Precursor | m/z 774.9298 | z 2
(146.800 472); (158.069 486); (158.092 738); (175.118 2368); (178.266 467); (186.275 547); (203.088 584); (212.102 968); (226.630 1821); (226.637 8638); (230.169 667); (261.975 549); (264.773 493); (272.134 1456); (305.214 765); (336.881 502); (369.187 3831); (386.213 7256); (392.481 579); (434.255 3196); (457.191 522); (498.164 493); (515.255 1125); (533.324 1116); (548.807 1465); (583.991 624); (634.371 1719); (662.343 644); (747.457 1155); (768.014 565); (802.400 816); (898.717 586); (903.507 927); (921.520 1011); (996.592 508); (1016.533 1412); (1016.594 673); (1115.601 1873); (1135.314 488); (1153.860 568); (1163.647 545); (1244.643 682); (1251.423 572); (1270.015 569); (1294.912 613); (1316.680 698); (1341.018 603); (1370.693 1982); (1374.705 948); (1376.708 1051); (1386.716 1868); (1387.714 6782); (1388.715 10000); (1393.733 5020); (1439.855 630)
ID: (tmtpro)-EVTISSLEPNR, 0.99
Mods: a TMTpro tag on the N-terminus
Calculated monoisotopic mass: 1547.8480 Da
Mass error: -1.9 ppm
Share of listed intensity explained: 37%
Measured neutral mass: 1547.845 Da
Residues whose order the peaks leave open: P9-N10
Peak annotations:
(146.800 472) = unknown; (158.069 486) = unknown; (158.092 738) = y1-NH3; (175.118 2368) = y1; (178.266 467) = unknown; (186.275 547) = unknown; (203.088 584) = unknown; (212.102 968) = unknown; (226.630 1821) = unknown; (226.637 8638) = unknown; (230.169 667) = unknown; (261.975 549) = unknown; (264.773 493) = unknown; (272.134 1456) = y2-NH3; (305.214 765) = intact tag; (336.881 502) = unknown; (369.187 3831) = y3-NH3; (386.213 7256) = y3; (392.481 579) = unknown; (434.255 3196) = b1; (457.191 522) = unknown; (498.164 493) = unknown; (515.255 1125) = y4; (533.324 1116) = b2; (548.807 1465) = unknown; (583.991 624) = unknown; (634.371 1719) = b3; (662.343 644) = unknown; (747.457 1155) = b4; (768.014 565) = unknown; (802.400 816) = y7; (898.717 586) = unknown; (903.507 927) = b6-H2O; (921.520 1011) = b6; (996.592 508) = unknown; (1016.533 1412) = y9; (1016.594 673) = b7-H2O; (1115.601 1873) = y10; (1135.314 488) = unknown; (1153.860 568) = unknown; (1163.647 545) = b8; (1244.643 682) = unknown; (1251.423 572) = unknown; (1270.015 569) = unknown; (1294.912 613) = unknown; (1316.680 698) = unknown; (1341.018 603) = unknown; (1370.693 1982) = unknown; (1374.705 948) = unknown; (1376.708 1051) = unknown; (1386.716 1868) = unknown; (1387.714 6782) = unknown; (1388.715 10000) = unknown; (1393.733 5020) = unknown; (1439.855 630) = unknown

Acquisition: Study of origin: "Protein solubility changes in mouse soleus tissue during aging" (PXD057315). This one is from Mus musculus. Conditions of this sample: run type: fraction series; material: soleus muscle; fraction: 54. The enzyme used for digestion was trypsin. These are HCD spectra acquired on Orbitrap Exploris 480.